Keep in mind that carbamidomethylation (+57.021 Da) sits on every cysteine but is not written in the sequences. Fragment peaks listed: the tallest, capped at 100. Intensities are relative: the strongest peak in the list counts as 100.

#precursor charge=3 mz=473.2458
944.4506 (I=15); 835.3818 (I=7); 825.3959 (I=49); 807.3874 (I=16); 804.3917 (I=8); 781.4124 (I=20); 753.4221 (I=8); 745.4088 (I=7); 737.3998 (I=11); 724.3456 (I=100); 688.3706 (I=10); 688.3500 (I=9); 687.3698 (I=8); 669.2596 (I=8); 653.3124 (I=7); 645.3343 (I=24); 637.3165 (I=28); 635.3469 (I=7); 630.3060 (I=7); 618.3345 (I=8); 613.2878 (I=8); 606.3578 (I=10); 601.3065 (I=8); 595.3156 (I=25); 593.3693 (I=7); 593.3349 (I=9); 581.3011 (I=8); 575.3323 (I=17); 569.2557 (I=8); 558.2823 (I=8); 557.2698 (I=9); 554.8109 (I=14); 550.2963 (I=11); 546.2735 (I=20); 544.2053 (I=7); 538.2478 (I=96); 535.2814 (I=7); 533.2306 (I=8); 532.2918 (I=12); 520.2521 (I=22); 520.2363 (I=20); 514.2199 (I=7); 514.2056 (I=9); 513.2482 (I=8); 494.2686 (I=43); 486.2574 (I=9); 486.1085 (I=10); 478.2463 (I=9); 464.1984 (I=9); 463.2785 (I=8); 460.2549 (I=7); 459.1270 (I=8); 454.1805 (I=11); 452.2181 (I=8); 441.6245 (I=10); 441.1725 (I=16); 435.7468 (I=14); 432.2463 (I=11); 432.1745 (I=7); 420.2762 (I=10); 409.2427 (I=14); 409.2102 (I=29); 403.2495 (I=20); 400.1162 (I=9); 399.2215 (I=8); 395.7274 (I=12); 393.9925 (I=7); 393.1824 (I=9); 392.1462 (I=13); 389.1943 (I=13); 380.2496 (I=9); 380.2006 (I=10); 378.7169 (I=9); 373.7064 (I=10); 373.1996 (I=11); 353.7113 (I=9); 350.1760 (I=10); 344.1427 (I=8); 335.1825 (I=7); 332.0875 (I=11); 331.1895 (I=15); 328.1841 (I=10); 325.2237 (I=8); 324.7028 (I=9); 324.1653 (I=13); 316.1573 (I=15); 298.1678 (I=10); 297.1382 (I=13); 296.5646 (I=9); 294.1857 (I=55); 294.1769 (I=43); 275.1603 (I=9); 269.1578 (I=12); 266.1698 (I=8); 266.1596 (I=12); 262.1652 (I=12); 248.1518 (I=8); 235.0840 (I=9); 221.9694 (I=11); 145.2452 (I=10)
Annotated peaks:
294.1769,y2
409.2102,y3
538.2478,y4
637.3165,y5
724.3456,y6
825.3959,y7
520.2521,y9++
266.1596,b2
494.2686,b4
593.3349,b5
781.4124,b7
520.2363,y4-H2O
807.3874,y7-H2O
248.1518,b2-H2O
575.3323,b5-H2O
753.4221,a7
328.1841,int LDV
344.1427,int VED
392.1462,int EDF
Putative peptide: HKLDVTSVEDFK - high
Molecular formula: C63H100N16O21 | Share of listed intensity explained: 39% | Bond coverage: 9 of 11 | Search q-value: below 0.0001 | Protein match: T-complex protein 1 subunit epsilon (CCT5, F1MWD3) | Residues: 264-275 | Order not fixed by the main ion series: H1-K2, F11-K12

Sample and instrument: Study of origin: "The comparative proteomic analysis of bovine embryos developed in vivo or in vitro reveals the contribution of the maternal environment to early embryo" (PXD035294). This one is from Bos taurus. Sample conditions: material: pool of 4 embryos; time: 4-6 cell stage. Digestion: trypsin. These spectra were measured on timsTOF.